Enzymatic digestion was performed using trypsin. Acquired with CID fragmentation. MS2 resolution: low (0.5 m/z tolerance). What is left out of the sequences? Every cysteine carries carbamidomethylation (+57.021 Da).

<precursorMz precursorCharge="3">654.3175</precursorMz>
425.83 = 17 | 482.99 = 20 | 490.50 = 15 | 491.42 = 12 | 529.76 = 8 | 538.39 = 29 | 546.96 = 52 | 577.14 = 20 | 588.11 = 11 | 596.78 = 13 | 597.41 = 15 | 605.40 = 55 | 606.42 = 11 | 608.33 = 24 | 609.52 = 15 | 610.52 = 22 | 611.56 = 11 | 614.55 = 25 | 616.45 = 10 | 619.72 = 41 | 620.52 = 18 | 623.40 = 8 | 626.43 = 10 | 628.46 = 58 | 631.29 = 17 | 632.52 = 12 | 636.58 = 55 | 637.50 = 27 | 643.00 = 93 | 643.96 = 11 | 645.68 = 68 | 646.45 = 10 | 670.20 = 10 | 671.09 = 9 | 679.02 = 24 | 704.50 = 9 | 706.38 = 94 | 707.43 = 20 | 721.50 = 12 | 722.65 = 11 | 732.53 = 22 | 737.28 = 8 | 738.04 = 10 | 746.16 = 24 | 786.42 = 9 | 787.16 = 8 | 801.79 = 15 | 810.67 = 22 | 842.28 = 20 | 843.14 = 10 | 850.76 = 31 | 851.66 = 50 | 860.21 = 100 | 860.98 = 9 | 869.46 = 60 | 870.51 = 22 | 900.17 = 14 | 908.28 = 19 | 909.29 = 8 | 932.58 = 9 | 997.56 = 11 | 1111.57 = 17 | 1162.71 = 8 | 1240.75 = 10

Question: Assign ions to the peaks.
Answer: 605.40 (y5), 706.38 (y6), 869.46 (y7), 997.56 (y8), 1111.57 (y9), 746.16 (y12++), 810.67 (y13++), 860.21 (y14++), 608.33 (b5), 721.50 (b6), 425.83 (b7++), 482.99 (b8++), 546.96 (b9++), 628.46 (b10++), 679.02 (b11++), 786.42 (b13++), 850.76 (b14++), 908.28 (b15++), 606.42 (y5 M+1), 707.43 (y6 M+1), 870.51 (y7 M+1)

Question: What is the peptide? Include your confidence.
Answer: {"NKVEHIENQYTSQENK": 0.99}